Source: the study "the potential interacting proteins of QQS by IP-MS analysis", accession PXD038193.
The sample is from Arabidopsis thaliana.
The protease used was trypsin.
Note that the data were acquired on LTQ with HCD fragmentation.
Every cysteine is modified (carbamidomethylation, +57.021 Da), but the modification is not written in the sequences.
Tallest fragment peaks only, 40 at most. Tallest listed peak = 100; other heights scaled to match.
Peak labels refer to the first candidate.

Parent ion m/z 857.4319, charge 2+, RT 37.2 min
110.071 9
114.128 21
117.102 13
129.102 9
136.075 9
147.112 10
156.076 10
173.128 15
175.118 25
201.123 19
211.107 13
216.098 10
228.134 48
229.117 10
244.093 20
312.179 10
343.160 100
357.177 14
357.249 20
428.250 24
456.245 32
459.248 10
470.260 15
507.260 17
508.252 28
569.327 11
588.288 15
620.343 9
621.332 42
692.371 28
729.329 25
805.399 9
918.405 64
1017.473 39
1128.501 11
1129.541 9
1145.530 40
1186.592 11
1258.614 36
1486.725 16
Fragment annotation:
110.071  imm H
175.118  y1
201.123  int. DI-CO
211.107  b2-NH3
216.098  int. SQ
228.134  b2
229.117  int. DI
244.093  int. QD
312.179  y2
343.160  b3
357.177  int. QDI
428.250  a4
456.245  b4
459.248  y3
470.260  int. QDIL
569.327  b5
588.288  y4
918.405  y7
1017.473  y8
1128.501  y9-NH3
1145.530  y9
1258.614  y10
1486.725  y12
Proposed peptides: {"VQDILQVSQDEFHR": "confident"}
PTMs: none; Precursor error: +0.6 ppm; Explained intensity: 67%